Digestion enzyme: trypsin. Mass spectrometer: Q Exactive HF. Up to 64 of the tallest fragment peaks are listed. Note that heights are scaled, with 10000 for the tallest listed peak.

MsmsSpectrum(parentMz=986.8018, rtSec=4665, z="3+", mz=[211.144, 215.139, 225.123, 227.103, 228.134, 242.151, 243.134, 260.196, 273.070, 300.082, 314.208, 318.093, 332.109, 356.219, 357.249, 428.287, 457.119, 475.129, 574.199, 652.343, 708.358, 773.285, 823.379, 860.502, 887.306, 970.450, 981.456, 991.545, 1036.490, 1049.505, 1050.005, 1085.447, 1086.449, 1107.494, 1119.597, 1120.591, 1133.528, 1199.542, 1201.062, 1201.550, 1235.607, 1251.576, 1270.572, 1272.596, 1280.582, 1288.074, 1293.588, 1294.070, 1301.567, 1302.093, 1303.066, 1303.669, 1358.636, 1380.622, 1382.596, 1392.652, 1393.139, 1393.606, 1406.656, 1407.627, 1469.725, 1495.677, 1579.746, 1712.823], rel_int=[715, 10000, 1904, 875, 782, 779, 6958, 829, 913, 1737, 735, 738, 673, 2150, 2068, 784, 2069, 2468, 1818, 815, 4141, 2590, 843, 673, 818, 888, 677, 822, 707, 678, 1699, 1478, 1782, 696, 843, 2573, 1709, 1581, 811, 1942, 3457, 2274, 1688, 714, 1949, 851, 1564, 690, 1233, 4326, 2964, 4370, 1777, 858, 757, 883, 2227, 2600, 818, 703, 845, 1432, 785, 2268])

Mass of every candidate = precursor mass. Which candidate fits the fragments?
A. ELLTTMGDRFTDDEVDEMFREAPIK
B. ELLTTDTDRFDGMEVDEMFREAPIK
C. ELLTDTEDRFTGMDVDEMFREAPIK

A, i.e. ELLTTMGDRFTDDEVDEMFREAPIK. Compare the matched b and y ions: 19 for A, 17 for B and 15 for C.

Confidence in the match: almost certain
Fragment ions:
mz,ion
215.14,a_2
243.13,b_2
1302.09,y_22^2+
1235.61,y_10
1120.59,y_9
1251.58,y_21^2+
356.22,b_3
357.25,y_3
1201.55,b_20^2+
225.12,b_2-18
1358.64,y_23^2+
1293.59,y_22-17^2+
1495.68,b_13
1301.57,b_22^2+
1380.62,b_12
260.20,y_2
991.55,y_8
1406.66,b_24^2+
1201.06,y_20^2+
428.29,y_4
211.14,int(PI)
1049.51,y_17^2+
860.50,y_7
332.11,int(TDD)